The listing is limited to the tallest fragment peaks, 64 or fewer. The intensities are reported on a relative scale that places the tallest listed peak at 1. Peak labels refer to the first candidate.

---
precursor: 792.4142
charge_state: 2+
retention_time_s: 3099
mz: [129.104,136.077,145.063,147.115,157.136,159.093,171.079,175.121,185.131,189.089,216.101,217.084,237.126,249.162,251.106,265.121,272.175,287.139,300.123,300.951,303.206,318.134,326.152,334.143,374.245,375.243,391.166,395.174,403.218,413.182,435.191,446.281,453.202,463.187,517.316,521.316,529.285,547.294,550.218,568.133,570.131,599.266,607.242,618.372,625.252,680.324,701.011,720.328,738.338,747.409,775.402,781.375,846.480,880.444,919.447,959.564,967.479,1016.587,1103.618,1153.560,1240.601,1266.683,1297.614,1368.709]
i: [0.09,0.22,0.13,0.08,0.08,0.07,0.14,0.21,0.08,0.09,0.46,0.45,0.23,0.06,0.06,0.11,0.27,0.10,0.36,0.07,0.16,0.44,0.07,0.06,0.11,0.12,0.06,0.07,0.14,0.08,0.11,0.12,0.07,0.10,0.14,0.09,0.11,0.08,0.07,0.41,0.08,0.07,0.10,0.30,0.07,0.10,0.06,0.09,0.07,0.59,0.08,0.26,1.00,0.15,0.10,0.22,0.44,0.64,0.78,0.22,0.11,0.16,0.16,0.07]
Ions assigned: 175.12 = y1 | 375.24 = y3 | 446.28 = y4 | 517.32 = y5 | 747.41 = y7 | 846.48 = y8 | 959.56 = y9 | 1016.59 = y10 | 1103.62 = y11 | 1266.68 = y12 | 217.08 = b2 | 318.13 = b3 | 625.25 = b6 | 738.34 = b7 | 300.12 = b3-H2O | 463.19 = b4-H2O | 550.22 = b5-H2O | 607.24 = b6-H2O | 720.33 = b7-H2O | 189.09 = a2 | 237.13 = internal TY-CO | 251.11 = internal YS | 265.12 = internal TY | 136.08 = immonium Y
First choice: TDTYSGIVETAASIR - high, 90%
PTMs: none
Monoisotopic mass: 1582.7839 Da
Explained intensity: 54%
Measured neutral mass: 1582.814 Da
Probably co-isolated: SGAAGSWSVTNYMPR [z=2] - 145.06 = b2 | 216.10 = b3 | 272.18 = y2 | 287.14 = b4 | 403.22 = y3 | 680.32 = y5 | 781.38 = y6 | 880.44 = y7 | 967.48 = y8 | 1153.56 = y9 | 1240.60 = y10 | 1297.61 = y11

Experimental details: Protease for the digest: trypsin. MS instrument: Q Exactive HF-X | fragmentation: HCD.